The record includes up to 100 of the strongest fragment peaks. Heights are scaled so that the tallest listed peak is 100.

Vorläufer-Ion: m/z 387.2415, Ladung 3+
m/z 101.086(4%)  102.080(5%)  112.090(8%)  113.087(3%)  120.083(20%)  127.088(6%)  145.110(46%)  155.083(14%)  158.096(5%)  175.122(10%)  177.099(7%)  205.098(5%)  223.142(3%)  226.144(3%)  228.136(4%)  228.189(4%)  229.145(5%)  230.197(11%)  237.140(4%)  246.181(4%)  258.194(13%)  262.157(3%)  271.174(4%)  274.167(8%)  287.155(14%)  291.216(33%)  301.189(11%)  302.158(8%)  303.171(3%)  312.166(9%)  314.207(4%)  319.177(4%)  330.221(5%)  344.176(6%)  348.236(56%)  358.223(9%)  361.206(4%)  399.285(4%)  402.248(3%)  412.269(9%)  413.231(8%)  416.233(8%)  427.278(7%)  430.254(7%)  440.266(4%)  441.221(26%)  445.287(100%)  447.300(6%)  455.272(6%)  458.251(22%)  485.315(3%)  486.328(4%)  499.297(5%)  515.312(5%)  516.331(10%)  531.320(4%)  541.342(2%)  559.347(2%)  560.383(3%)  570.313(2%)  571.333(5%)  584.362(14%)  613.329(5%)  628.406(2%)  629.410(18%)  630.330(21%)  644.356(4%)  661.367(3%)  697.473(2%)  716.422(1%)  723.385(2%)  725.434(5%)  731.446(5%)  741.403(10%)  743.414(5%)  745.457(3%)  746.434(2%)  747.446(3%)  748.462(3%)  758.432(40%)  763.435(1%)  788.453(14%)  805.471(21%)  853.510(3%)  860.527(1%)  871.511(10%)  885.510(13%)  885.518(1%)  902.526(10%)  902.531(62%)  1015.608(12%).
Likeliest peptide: [iTRAQ4plex]-LPGFRPGK[iTRAQ4plex]
Reliability: 0.99
Modifications: an iTRAQ 4-plex tag on the N-terminus and an iTRAQ 4-plex tag on K8
Theoretical neutral mass: 1158.7117 Da
Error: -7.8 ppm
Share of listed intensity explained: 52%
Bonds covered: 6 of 7
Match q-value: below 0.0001
Protein: Trigger factor (tig, A0A179B7A1)
Position in protein: 48-55
Species: Acidithiobacillus ferrooxidans
Peak assignments: imm F at 120.083; int(PG-CO) at 127.088; whole tag at 145.110; int(PG) at 155.083; int(GF) at 205.098; a1 at 230.197; b1 at 258.194; y1 at 291.216; y2 at 348.236; b5^2+ at 358.223; b3 at 412.269; y3-H2O at 427.278; y3 at 445.287; int(PGFR) at 458.251; y4-NH3 at 584.362; y5 at 748.462; y6-NH3 at 788.453; y6 at 805.471; y7-NH3 at 885.510; y7 at 902.531

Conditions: Biological source: Acidithiobacillus ferrooxidans ATCC 53993. Experimental condition: strain: ATCC 53993; material: cells; itraq mix: control (114), adapted to 100 mM CdSO4 (115), 60 min shock in 75 mM CdSO4 (116). Digestion enzyme: trypsin. The spectra were recorded on TripleTOF 5600.